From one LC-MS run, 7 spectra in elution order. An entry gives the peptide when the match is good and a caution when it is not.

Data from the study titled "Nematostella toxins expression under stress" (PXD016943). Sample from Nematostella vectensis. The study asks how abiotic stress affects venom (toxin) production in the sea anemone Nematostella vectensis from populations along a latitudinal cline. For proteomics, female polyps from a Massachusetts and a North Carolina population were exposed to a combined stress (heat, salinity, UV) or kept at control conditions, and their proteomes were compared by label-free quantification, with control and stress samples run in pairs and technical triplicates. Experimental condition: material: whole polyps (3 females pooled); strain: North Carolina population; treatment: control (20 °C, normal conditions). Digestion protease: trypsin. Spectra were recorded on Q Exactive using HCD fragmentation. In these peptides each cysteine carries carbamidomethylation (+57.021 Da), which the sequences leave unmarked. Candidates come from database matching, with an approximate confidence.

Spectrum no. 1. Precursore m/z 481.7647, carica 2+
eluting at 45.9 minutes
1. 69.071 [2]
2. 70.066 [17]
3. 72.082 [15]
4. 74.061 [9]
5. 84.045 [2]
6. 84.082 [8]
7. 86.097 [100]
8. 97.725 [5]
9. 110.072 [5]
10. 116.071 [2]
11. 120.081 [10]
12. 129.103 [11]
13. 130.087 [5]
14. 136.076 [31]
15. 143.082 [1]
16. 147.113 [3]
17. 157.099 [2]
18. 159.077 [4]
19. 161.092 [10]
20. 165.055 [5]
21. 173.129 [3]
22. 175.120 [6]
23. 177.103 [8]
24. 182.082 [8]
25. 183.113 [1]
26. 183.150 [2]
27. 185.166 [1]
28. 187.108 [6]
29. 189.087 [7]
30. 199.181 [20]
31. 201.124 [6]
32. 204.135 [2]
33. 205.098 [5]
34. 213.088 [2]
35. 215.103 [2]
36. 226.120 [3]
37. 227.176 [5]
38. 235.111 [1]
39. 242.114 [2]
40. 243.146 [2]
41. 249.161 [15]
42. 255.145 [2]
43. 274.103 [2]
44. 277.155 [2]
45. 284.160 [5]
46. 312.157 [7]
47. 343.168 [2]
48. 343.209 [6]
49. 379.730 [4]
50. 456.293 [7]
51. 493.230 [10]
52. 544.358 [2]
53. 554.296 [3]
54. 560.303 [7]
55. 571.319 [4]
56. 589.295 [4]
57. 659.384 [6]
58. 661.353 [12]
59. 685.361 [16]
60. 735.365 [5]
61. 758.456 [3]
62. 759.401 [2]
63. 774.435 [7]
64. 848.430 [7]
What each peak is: [(147.113, "y1 +K"), (204.135, "y2 +G"), (560.303, "y6"), (661.353, "y7 +T"), (774.435, "y8 +L"), (189.087, "b2 +TS"), (129.103, "y1-18"), (130.087, "y1-17"), (187.108, "y2-17"), (284.160, "b3-18"), (74.061, "a1"), (161.092, "a2"), (274.103, "int. TGD"), (84.082, "imm. K-17"), (86.097, "imm. L/I")]
First choice: TSLTGDLAGK
Reliability: 80%
Next best: none

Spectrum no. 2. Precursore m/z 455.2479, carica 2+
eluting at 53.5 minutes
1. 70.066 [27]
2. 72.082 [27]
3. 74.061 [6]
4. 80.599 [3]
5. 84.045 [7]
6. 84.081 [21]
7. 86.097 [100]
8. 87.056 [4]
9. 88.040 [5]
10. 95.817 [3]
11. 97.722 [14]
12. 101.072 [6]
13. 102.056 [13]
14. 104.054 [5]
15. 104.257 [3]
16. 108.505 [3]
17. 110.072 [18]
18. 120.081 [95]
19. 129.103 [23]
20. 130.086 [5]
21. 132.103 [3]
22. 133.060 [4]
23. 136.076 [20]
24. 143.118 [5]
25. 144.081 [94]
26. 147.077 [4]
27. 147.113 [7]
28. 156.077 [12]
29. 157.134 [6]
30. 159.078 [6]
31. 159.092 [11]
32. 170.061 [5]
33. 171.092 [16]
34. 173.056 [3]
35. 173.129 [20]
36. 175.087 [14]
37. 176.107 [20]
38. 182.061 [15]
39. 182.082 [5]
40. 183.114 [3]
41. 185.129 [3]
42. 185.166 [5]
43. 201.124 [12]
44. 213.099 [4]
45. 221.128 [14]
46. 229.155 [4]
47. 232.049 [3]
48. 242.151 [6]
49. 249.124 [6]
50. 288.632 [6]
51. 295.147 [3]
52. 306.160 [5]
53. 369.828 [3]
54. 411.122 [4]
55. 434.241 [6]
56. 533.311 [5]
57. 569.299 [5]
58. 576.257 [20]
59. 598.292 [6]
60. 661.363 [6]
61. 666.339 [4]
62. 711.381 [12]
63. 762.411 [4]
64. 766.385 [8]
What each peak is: [(147.113, "y1 +K"), (434.241, "y3 +TW"), (533.311, "y4 +V"), (661.363, "y5 +Q"), (762.411, "y6 +T"), (249.124, "b2 +FT"), (129.103, "y1-18"), (130.086, "y1-17"), (221.128, "a2"), (72.082, "imm. V"), (74.061, "imm. T"), (84.045, "imm. Q-17"), (84.081, "imm. K-17"), (101.072, "imm. Q"), (120.081, "imm. F"), (159.092, "imm. W")]
First choice: FTQVTWK
Reliability: 80%
Next best: none

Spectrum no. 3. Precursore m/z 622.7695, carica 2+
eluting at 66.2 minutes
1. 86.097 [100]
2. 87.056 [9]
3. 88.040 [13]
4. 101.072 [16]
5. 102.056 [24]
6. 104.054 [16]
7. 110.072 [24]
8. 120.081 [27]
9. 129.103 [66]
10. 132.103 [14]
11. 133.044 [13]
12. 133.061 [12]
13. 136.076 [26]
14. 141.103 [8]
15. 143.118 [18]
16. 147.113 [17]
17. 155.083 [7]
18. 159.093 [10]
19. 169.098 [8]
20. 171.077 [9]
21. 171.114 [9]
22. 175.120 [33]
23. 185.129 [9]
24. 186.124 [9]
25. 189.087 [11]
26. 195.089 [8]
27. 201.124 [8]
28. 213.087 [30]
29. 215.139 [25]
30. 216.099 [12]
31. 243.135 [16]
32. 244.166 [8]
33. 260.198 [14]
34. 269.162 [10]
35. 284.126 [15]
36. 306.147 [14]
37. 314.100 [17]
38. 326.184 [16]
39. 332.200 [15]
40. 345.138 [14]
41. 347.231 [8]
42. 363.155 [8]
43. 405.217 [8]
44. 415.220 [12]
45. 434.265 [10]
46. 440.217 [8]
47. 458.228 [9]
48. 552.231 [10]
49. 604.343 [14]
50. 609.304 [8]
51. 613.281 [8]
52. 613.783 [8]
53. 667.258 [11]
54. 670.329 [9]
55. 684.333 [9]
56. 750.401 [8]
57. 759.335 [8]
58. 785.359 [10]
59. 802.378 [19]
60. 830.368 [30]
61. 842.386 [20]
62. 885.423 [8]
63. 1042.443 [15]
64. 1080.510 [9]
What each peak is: [(132.103, "y1 +L"), (269.162, "y2 +H"), (326.184, "y3 +G"), (785.359, "y7"), (842.386, "y8 +G"), (314.100, "b3-18"), (102.056, "a1"), (189.087, "a2"), (86.097, "imm. L/I"), (88.040, "imm. D"), (110.072, "imm. H"), (133.044, "imm. C(cam)")]
First choice: ESDAGDCAIGHL
Reliability: 90%
Next best: none

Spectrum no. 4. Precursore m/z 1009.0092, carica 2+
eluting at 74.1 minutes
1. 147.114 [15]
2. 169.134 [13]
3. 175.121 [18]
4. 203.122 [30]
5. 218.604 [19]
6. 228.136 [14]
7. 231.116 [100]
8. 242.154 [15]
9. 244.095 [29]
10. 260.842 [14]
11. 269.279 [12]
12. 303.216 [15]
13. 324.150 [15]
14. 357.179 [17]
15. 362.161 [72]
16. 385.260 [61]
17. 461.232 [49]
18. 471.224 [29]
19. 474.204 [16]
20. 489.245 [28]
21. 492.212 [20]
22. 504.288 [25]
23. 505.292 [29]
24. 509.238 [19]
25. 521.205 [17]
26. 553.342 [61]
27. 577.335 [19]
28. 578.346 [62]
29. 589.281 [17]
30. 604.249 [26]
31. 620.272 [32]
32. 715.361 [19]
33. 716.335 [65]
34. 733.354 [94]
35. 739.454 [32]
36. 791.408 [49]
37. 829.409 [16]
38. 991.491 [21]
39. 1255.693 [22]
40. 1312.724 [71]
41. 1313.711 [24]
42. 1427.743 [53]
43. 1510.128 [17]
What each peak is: [(175.121, "y1 +R"), (385.260, "y3 +PL"), (739.454, "y6 +PEK"), (1255.693, "y11"), (1312.724, "y12 +G"), (1427.743, "y13 +D"), (231.116, "b2 +MV"), (362.161, "b3 +M"), (461.232, "b4 +V"), (203.122, "a2"), (474.204, "int. MVQD")]
First choice: MVMVQDGPYANAPEKPLR at M+1
Reliability: 85%
Next best: MVMVQ[Deamidated]DGPYANAPEKPLR [10%]
The extra dalton could be deamidation or an isotope peak.

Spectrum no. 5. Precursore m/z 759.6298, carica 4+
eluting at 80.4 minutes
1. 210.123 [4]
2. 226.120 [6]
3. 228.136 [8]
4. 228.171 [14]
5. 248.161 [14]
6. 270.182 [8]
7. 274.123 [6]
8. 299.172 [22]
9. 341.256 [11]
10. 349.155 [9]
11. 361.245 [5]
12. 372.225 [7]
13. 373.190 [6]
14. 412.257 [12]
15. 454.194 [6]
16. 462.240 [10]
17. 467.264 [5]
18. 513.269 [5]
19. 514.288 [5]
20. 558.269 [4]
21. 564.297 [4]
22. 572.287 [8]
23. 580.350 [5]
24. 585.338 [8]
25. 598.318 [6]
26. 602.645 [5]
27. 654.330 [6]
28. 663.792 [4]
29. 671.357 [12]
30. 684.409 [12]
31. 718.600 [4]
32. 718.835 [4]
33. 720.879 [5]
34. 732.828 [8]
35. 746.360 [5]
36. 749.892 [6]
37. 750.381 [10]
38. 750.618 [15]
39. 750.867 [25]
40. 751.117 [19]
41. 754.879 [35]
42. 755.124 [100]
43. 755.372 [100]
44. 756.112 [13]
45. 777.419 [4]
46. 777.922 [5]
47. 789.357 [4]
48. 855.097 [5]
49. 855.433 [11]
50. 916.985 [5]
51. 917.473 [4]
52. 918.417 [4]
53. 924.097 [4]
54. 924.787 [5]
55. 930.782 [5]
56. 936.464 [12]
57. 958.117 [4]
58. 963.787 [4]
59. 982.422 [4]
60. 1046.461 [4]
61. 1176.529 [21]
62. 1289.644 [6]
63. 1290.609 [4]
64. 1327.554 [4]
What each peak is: [(248.161, "y2 +TK"), (361.245, "y3 +L"), (585.338, "y5 +SH"), (684.409, "y6 +V"), (720.879, "y12^2"), (777.419, "y13^2 +L"), (564.297, "y14^3 +H"), (602.645, "y15^3 +D"), (855.097, "y21^3"), (936.464, "y23^3 +ED"), (228.136, "b2 +QV"), (210.123, "b2-18"), (454.194, "b4-18"), (663.792, "b11-18^2"), (789.357, "b13-17^2"), (982.422, "b16-17^2"), (1046.461, "b17-17^2"), (754.879, "precursor-18^4"), (755.124, "precursor-17^4"), (755.372, "precursor-17^4 isotope"), (777.922, "y13^2 isotope"), (855.433, "y21^3 isotope")]
First choice: QVEDERTELEDHLQEEQNKVSHLTK at M+1
Reliability: 90%
Next best: none

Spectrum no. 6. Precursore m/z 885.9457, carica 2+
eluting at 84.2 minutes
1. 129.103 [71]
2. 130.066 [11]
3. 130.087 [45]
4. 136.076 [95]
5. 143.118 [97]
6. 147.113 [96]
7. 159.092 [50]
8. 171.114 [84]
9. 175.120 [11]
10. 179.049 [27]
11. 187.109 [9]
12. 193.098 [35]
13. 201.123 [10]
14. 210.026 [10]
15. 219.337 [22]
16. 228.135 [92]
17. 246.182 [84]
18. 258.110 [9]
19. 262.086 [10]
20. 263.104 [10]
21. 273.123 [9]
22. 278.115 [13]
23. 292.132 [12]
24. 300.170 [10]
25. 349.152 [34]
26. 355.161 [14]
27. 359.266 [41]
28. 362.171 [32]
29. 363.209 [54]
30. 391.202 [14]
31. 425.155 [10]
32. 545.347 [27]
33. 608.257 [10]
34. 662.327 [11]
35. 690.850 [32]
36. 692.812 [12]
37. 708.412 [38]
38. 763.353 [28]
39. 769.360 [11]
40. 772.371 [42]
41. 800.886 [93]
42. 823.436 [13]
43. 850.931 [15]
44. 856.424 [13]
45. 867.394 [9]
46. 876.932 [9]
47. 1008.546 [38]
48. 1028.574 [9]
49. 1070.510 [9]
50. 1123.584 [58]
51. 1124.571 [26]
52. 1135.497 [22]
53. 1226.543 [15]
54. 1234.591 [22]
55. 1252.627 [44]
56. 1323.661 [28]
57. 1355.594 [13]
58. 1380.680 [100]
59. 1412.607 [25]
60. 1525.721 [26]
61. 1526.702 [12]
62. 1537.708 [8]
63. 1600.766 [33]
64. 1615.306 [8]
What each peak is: [(147.113, "y1 +K"), (246.182, "y2 +V"), (359.266, "y3 +L"), (545.347, "y4 +W"), (708.412, "y5 +Y"), (823.436, "y6 +D"), (1008.546, "y8 +GK"), (1123.584, "y9 +D"), (1252.627, "y10 +E"), (1323.661, "y11 +A"), (662.327, "y11^2"), (1380.680, "y12 +G"), (690.850, "y12^2"), (772.371, "y13^2 +Y"), (1600.766, "y14 +G"), (800.886, "y14^2"), (171.114, "b2 +AV"), (228.135, "b3 +G"), (391.202, "b4 +Y"), (1226.543, "b12"), (1412.607, "b13 +W"), (1525.721, "b14 +L"), (763.353, "b14^2"), (129.103, "y1-18"), (130.087, "y1-17"), (1526.702, "y13-17"), (143.118, "a2"), (876.932, "precursor-18^2"), (258.110, "int. GAE"), (278.115, "int. GYG"), (292.132, "int. YGA"), (300.170, "int. WL"), (349.152, "int. GYGA"), (136.076, "imm. Y"), (159.092, "imm. W")]
First choice: AVGYGAEDGKDYWLVK
Reliability: 99%
Next best: none

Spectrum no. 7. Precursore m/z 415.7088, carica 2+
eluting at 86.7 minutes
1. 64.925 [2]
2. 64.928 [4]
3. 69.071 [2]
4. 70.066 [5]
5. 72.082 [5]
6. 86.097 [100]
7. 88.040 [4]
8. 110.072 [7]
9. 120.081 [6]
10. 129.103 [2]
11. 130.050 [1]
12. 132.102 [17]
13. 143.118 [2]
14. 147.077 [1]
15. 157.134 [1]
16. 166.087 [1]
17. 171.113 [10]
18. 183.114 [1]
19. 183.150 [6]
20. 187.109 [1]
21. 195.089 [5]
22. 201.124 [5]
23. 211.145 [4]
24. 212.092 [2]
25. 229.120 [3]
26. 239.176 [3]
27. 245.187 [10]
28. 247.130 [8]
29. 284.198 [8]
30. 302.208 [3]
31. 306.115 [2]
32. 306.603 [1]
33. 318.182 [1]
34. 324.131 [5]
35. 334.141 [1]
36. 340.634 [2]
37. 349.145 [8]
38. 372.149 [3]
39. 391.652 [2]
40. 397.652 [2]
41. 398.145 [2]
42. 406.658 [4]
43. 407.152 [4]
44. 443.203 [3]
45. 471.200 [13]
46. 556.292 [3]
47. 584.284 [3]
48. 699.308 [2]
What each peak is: [(132.102, "y1 +L"), (247.130, "y2 +D"), (195.089, "b2 +HG"), (324.131, "b3 +E"), (471.200, "b4 +F"), (584.284, "b5 +I"), (699.308, "b6 +D"), (229.120, "y2-18"), (443.203, "a4"), (556.292, "a5"), (334.141, "int. GEF"), (86.097, "imm. L/I"), (88.040, "imm. D"), (110.072, "imm. H"), (120.081, "imm. F")]
First choice: HGEFIDL
Reliability: 95%
Next best: none